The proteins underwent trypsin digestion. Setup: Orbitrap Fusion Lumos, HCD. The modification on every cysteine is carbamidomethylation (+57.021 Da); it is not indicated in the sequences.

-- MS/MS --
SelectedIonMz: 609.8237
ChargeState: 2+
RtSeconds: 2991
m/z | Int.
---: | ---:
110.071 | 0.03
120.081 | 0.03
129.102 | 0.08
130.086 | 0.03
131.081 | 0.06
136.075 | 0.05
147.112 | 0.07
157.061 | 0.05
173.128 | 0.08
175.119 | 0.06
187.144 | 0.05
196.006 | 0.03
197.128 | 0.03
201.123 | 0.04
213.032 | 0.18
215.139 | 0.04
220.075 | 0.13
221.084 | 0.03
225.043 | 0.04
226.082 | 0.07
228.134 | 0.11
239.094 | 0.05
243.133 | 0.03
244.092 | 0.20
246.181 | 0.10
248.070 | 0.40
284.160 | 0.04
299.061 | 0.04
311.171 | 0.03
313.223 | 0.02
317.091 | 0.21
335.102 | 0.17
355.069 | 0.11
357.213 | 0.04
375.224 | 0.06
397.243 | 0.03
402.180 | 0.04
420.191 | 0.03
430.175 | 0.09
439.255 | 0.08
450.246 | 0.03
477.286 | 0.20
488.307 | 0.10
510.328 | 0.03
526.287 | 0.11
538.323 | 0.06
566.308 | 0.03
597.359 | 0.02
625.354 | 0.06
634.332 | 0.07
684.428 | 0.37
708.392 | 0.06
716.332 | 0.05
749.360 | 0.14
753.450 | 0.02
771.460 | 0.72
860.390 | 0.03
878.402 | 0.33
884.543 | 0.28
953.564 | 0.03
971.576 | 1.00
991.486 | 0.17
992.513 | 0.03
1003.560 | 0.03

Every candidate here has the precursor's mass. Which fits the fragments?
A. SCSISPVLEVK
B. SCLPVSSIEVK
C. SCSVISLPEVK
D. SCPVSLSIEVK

A: SCSISPVLEVK. Matched fragment ions of the b and y series: 11 for A, 7 for B, 8 for C and 7 for D.

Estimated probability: 99%
Fragment annotation:
* 129.102 = y1-H2O+
* 130.086 = y1-NH3+
* 147.112 = y1+
* 173.128 = SI-CO internal
* 197.128 = PV internal
* 201.123 = SI internal
* 215.139 = LE-CO internal
* 220.075 = a2+
* 243.133 = LE internal
* 246.181 = y2+
* 248.070 = b2+
* 284.160 = SPV internal
* 317.091 = b3-H2O+
* 335.102 = b3+
* 357.213 = y3-H2O+
* 375.224 = y3+
* 397.243 = ISPV internal
* 430.175 = b4-H2O+
* 439.255 = PVLE internal
* 477.286 = y9-H2O++
* 488.307 = y4+
* 538.323 = PVLEV internal
* 566.308 = y10++
* 684.428 = y6+
* 753.450 = y7-H2O+
* 771.460 = y7+
* 884.543 = y8+
* 953.564 = y9-H2O+
* 971.576 = y9+